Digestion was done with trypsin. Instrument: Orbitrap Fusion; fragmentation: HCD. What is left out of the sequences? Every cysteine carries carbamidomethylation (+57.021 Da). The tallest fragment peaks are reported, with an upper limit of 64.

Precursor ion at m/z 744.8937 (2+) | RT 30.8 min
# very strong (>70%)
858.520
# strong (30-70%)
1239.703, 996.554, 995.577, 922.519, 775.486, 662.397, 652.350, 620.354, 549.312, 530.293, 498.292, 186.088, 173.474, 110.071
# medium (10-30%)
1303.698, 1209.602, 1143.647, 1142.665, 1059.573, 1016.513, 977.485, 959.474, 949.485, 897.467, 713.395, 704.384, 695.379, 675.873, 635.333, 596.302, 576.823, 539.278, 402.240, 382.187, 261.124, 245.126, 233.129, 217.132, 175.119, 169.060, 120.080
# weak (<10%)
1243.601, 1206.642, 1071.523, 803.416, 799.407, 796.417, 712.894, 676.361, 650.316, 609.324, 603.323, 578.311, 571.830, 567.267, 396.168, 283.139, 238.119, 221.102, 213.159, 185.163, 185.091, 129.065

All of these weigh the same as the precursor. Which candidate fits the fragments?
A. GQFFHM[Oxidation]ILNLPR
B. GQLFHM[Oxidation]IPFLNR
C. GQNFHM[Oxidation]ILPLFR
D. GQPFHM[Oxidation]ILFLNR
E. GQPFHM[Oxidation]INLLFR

The answer is D. Matching the b and y ions to the spectrum gives 4 for A, 6 for B, 4 for C, 14 for D and 12 for E.

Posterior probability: 99%
Labelled peaks:
ion	m/z
H immonium	110.071
F immonium	120.080
b2-NH3	169.060
y1	175.119
b2	186.088
b3	283.139
int PFH	382.187
y3	402.240
y8-CH4SO++	498.292
y8++	530.293
y4	549.312
b5	567.267
y10-CH4SO++	620.354
y10++	652.350
y5	662.397
precursor-CH4SO++	712.894
y6	775.486
y7-CH4SO	858.520
y7	922.519
y8-CH4SO	995.577
y8	1059.573
y9	1206.642
y10-CH4SO	1239.703
y10	1303.698